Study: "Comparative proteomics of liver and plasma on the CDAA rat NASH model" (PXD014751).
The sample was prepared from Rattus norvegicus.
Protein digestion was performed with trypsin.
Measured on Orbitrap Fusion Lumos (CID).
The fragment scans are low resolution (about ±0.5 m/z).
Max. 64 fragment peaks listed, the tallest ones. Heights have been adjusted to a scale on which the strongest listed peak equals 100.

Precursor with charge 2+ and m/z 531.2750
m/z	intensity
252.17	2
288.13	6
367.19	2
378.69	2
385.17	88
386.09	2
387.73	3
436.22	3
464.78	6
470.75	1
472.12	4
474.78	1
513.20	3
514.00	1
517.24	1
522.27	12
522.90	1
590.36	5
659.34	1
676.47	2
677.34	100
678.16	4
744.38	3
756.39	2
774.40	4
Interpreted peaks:
288.13 y3
367.19 y4-H2O
385.17 y4
386.09 y4 M+1
472.12 y5
522.27 precursor-H2O++
590.36 b3
659.34 b4-H2O
677.34 b4
678.16 b4 M+1
756.39 b5-H2O
774.40 b5
Peptide call: (+229.16)-VNFSPPGD (probable, 85%)
Mods: a TMT 6/10/11-plex tag on the N-terminus
Matched intensity: 89%
Organism: Rattus norvegicus
Measured neutral mass: 1060.535 Da
Specificity: one end was not made by the enzyme